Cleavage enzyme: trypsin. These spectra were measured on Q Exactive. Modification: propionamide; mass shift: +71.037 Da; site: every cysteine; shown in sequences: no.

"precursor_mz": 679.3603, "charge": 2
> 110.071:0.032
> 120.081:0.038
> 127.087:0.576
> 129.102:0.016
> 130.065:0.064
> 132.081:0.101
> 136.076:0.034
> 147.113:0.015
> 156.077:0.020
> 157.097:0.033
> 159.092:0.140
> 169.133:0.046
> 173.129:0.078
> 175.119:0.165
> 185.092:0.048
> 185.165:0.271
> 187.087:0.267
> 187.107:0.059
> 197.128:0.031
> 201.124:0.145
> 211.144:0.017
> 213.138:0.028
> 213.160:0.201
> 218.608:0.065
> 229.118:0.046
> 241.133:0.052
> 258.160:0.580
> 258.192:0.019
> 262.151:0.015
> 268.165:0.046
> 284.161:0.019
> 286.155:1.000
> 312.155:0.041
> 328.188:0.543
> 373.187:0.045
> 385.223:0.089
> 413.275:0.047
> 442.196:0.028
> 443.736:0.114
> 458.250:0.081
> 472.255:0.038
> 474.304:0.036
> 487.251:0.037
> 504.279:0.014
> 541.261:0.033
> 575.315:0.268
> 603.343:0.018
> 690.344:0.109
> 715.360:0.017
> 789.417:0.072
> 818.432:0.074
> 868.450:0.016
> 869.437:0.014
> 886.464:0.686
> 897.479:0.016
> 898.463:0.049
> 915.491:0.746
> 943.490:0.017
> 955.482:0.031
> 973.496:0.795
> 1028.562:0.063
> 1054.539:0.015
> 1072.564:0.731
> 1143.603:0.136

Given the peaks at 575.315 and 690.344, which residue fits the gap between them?
The two peaks differ by 115.029; this matches aspartate (D), residue mass 115.027.

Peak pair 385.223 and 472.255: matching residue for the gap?
For a gap of 87.032, the match is serine (S), with residue mass 87.032.

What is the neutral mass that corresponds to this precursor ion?
1356.706 Da, i.e. (m/z − 1.00728) × 2.

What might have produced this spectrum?
VWVSPVDATVER, almost certain

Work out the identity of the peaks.
y1 = 175.119 | y4 = 504.279 | y5 = 575.315 | y6 = 690.344 | y7 = 789.417 | y8 = 886.464 | y8 2+ = 443.736 | y9 = 973.496 | y9 2+ = 487.251 | y10 = 1072.564 | b2 = 286.155 | b3 = 385.223 | b4 = 472.255 | b9 = 955.482 | y8-H2O = 868.450 | y8-NH3 = 869.437 | a2 = 258.160 | int. SP-CO = 157.097 | int. PV-CO = 169.133 | int. TV-CO = 173.129 | int. SP = 185.092 | int. VS = 187.107 | int. PV = 197.128 | int. TV = 201.124 | int. VE = 229.118 | int. VSP = 284.161 | int. PVD = 312.155 | int. WVS = 373.187 | W immonium = 159.092

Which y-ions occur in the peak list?
y1, y4, y5, y6, y7, y8, y9 and y10.

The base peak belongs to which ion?
The signal at m/z 286.155 corresponds to b2, namely the first 2 residues (VW), charge 1+.

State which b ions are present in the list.
b2, b3, b4 and b9.